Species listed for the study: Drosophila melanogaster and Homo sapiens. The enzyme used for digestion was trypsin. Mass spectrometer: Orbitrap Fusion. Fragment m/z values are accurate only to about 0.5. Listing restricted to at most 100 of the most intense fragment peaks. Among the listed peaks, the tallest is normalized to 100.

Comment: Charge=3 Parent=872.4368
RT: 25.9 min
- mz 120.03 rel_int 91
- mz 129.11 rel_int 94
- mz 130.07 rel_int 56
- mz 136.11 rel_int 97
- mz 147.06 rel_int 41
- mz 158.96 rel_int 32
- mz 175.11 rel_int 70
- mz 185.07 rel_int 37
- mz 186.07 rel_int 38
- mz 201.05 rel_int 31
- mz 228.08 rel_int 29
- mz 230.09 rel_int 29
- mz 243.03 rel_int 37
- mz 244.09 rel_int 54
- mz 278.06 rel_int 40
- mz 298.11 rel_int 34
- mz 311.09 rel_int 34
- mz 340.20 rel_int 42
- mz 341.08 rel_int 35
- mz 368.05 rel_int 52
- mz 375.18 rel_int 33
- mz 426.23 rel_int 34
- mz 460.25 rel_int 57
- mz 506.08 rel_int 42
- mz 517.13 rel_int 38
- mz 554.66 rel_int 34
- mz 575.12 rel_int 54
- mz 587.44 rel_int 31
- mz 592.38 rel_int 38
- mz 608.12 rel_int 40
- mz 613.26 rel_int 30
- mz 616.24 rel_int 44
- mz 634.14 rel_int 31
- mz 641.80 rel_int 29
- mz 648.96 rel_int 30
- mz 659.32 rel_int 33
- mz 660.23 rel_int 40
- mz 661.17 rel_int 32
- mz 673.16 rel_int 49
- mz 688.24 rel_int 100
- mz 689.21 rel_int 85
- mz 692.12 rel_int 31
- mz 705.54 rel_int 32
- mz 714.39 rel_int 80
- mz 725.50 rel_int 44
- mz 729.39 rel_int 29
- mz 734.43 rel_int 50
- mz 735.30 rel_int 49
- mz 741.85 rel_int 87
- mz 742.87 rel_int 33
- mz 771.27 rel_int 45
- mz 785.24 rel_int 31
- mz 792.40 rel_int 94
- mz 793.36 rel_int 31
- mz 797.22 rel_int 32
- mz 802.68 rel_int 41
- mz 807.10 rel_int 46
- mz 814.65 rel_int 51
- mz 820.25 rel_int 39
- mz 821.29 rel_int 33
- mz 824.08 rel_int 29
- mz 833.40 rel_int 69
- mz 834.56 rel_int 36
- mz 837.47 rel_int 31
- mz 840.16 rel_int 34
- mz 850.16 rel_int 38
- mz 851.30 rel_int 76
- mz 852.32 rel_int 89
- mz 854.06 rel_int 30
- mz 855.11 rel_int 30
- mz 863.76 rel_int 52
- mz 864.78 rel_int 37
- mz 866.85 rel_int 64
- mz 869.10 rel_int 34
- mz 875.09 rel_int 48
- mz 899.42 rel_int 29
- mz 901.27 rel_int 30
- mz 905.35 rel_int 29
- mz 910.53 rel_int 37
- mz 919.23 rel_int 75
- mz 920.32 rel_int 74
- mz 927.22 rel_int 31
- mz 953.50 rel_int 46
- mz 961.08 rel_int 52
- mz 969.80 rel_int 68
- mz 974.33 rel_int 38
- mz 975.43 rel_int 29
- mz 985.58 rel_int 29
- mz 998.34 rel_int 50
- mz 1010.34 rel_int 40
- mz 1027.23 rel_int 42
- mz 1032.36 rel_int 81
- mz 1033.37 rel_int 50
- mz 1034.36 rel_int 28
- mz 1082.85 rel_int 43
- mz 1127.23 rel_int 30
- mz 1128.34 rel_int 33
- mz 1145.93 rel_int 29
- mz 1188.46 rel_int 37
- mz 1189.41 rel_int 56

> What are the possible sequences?
RDGVFIYFEDNAGVIVNNKGEMK
How sure: almost certain

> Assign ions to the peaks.
120.03 -> immonium F | 147.06 -> y1 | 244.09 -> a2 | 278.06 -> y2 | 426.23 -> b7^2 | 575.12 -> b5 | 688.24 -> b6 | 714.39 -> b12^2 | 792.40 -> b14^2 | 820.25 -> y7 | 851.30 -> b7 | 901.27 -> y8-H2O | 919.23 -> y8 | 998.34 -> b8 | 1032.36 -> y9 | 1033.37 -> y9 13C | 1188.46 -> y11

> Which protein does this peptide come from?
Large ribosomal subunit protein uL14 (RpL23, P48159, Drosophila melanogaster), residues 91 to 113 (not unique: other genes encoding it, 1).